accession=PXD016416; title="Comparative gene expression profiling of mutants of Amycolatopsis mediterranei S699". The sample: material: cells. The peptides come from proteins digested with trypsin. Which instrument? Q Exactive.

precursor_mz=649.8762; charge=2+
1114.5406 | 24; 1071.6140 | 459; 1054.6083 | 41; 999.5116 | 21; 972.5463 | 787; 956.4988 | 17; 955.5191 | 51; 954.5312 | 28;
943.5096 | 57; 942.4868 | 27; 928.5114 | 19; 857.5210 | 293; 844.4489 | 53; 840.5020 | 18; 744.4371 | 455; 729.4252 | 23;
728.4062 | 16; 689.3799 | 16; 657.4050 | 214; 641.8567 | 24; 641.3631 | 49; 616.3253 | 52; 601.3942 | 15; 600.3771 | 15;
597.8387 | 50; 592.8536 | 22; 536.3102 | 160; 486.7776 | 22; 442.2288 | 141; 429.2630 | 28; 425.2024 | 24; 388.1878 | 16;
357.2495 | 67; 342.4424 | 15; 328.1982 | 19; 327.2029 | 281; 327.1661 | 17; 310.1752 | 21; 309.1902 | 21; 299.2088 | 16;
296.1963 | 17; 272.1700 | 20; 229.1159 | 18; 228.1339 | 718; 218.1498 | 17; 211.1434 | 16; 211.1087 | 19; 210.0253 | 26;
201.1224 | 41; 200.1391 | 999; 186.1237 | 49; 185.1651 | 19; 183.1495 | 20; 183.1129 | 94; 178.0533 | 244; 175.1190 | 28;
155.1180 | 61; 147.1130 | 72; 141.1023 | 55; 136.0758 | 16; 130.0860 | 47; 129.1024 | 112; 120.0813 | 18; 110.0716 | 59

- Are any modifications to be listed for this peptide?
  No, none.

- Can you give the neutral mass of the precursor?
  Subtract 1.00728 from the m/z and multiply the result by 2: 1297.738 Da.

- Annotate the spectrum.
  y1 +K at 147.1130; y3 +PL at 357.2495; y5 +SR at 600.3771; y6 +G at 657.4050; y7 +S at 744.4371; y8 +L at 857.5210; y8++ at 429.2630; y9 +D at 972.5463; y9++ at 486.7776; y10 +V at 1071.6140; y10++ at 536.3102; y11++ +L at 592.8536; b2 +NL at 228.1339; b3 +V at 327.2029; b4 +D at 442.2288; y1-H2O at 129.1024; y1-NH3 at 130.0860; y9-H2O at 954.5312; y9-NH3 at 955.5191; b2-NH3 at 211.1087; b3-H2O at 309.1902; b3-NH3 at 310.1752; b4-NH3 at 425.2024; a2 at 200.1391; a3 at 299.2088; precursor-NH3++ at 641.3631; int(LS-H2O) at 183.1129; int(PL-CO) at 183.1495; int(LS) at 201.1224; int(PL) at 211.1434; int(DL) at 229.1159

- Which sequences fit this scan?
  NLVDLSGSRPLK (prob. 0.99)

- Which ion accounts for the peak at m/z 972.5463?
  The m/z 972.5463 peak is y9, meaning the last 9 residues (DLSGSRPLK), charge 1+.